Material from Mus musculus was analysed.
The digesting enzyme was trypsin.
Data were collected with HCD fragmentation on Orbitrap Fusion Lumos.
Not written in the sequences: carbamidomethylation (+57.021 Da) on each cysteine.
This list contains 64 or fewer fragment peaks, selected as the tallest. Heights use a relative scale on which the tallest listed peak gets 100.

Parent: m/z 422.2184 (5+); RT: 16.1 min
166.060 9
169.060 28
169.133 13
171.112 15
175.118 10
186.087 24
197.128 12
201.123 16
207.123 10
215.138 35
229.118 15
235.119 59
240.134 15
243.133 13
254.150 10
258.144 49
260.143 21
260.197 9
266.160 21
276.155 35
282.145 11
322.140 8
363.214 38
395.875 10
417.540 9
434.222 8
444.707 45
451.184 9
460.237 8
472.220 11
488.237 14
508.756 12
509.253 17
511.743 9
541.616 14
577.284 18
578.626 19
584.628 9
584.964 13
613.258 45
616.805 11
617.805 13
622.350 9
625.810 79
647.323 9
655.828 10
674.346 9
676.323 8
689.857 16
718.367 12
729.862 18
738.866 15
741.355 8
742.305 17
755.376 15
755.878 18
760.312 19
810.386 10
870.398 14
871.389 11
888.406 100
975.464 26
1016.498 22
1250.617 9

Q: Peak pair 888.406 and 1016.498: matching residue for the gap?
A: The interval measures 128.092 and matches lysine (K), residue mass 128.095.

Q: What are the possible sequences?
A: {"GQAVELMKPHKPDREDEK": "99%"}

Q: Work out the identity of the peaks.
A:
888.406 y7
625.810 y10^2
235.119 int PH
258.144 y2-H2O
444.707 y7^2
613.258 int PDRED
363.214 int KPH
276.155 y2
215.138 int EL-CO
169.060 b2-NH3
186.087 b2
1016.498 y8
260.143 int MK
266.160 int HK
755.878 y12^2 isotope
577.284 y9^2
689.857 y11^2
201.123 int VE-CO
755.376 y12^2
171.112 int AV
229.118 int VE
541.616 y13^3
870.398 y7-H2O
584.964 y14^3 isotope
243.133 int EL
508.756 y8^2
871.389 y7-NH3
616.805 y10-H2O^2
207.123 int PH-CO
417.540 y10^3
584.628 y14^3
1250.617 y10
676.323 y5
460.237 y11^3

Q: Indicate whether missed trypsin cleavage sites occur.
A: 1 in total, after R14.

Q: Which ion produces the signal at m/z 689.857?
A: Identity of m/z 689.857: y11^2 - the last 11 residues (KPHKPDREDEK), charge 2+.